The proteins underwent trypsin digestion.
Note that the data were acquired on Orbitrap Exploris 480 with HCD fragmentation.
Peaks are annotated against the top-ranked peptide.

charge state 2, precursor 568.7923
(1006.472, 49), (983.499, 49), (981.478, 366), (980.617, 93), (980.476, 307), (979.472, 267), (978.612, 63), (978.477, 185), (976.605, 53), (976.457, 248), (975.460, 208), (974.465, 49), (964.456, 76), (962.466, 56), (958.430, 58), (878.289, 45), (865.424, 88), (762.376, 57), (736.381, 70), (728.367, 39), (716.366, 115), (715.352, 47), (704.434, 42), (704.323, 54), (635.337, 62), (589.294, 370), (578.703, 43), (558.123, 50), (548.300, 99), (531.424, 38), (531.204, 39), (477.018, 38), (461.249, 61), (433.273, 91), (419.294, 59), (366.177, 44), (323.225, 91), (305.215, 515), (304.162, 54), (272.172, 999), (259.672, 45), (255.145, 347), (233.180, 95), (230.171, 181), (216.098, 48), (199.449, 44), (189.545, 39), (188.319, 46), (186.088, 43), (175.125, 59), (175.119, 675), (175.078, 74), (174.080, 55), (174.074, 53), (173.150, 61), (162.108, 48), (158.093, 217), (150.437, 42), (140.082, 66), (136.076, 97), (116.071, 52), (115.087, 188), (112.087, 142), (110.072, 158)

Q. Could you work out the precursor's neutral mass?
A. The m/z less the proton mass (1.00728), all multiplied by 2, is 1135.570 Da.

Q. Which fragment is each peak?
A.
* 175.119 = y1
* 272.172 = y2
* 589.294 = y5
* 704.323 = y6
* 433.273 = b1
* 548.300 = b2
* 635.337 = b3
* 736.381 = b4
* 865.424 = b5
* 158.093 = y1-NH3
* 255.145 = y2-NH3
* 112.087 = immonium R-NH3
* 305.215 = whole tag

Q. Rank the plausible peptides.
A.
1. (tmtpro)-QDSTEPR 98%

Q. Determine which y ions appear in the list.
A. y1, y2, y5 and y6.

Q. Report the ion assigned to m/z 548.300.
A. You are looking at b2 at m/z 548.300, which corresponds to the first 2 residues (QD), charge 1+.

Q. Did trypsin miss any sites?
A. Zero missed sites.

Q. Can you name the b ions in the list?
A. b1, b2, b3, b4 and b5.